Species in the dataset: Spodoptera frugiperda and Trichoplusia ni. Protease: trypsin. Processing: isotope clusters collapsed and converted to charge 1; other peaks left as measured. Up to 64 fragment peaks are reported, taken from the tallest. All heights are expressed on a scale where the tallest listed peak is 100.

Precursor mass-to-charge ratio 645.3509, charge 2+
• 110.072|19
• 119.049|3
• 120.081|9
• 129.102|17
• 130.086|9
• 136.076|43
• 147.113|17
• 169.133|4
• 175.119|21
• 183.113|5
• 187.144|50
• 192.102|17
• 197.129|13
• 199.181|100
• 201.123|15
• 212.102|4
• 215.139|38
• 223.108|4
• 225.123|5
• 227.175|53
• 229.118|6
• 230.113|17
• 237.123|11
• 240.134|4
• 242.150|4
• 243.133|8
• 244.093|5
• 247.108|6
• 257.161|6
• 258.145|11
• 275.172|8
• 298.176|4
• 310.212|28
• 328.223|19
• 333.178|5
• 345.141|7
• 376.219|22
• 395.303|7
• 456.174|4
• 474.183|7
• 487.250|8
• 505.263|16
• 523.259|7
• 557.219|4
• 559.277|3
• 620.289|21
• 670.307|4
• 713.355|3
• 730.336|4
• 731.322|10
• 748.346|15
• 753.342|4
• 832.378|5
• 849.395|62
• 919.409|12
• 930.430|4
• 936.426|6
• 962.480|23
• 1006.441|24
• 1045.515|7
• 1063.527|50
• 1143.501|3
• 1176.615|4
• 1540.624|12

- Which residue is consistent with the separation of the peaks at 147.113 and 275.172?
  Gap 128.059: glutamine (Q), residue mass 128.059.

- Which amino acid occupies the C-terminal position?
  That is lysine (K).

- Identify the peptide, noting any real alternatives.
  ILTLTQDETQK, probability 0.99

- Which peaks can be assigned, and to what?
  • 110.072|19 [?]
• 119.049|3 [?]
• 120.081|9 [?]
• 129.102|17 [y1-18]
• 130.086|9 [y1-17]
• 136.076|43 [?]
• 147.113|17 [y1]
• 169.133|4 [?]
• 175.119|21 [?]
• 183.113|5 [?]
• 187.144|50 [int. LT-28]
• 192.102|17 [?]
• 197.129|13 [int. LT-18]
• 199.181|100 [a2]
• 201.123|15 [?]
• 212.102|4 [int. TQ-18]
• 215.139|38 [int. LT]
• 223.108|4 [?]
• 225.123|5 [?]
• 227.175|53 [b2]
• 229.118|6 [?]
• 230.113|17 [int. TQ]
• 237.123|11 [?]
• 240.134|4 [?]
• 242.150|4 [?]
• 243.133|8 [?]
• 244.093|5 [int. QD]
• 247.108|6 [?]
• 257.161|6 [y2-18]
• 258.145|11 [y2-17]
• 275.172|8 [y2]
• 298.176|4 [?]
• 310.212|28 [b3-18]
• 328.223|19 [b3]
• 333.178|5 [?]
• 345.141|7 [int. TQD]
• 376.219|22 [y3]
• 395.303|7 [?]
• 456.174|4 [?]
• 474.183|7 [int. TQDE]
• 487.250|8 [y4-18]
• 505.263|16 [y4]
• 523.259|7 [y9-18^2]
• 557.219|4 [?]
• 559.277|3 [?]
• 620.289|21 [y5]
• 670.307|4 [?]
• 713.355|3 [?]
• 730.336|4 [y6-18]
• 731.322|10 [y6-17]
• 748.346|15 [y6]
• 753.342|4 [?]
• 832.378|5 [?]
• 849.395|62 [y7]
• 919.409|12 [?]
• 930.430|4 [?]
• 936.426|6 [?]
• 962.480|23 [y8]
• 1006.441|24 [?]
• 1045.515|7 [y9-18]
• 1063.527|50 [y9]
• 1143.501|3 [?]
• 1176.615|4 [y10]
• 1540.624|12 [?]

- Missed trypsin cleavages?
  Missed sites: 0.

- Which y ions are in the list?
  y1, y2, y3, y4, y5, y6, y7, y8, y9 and y10.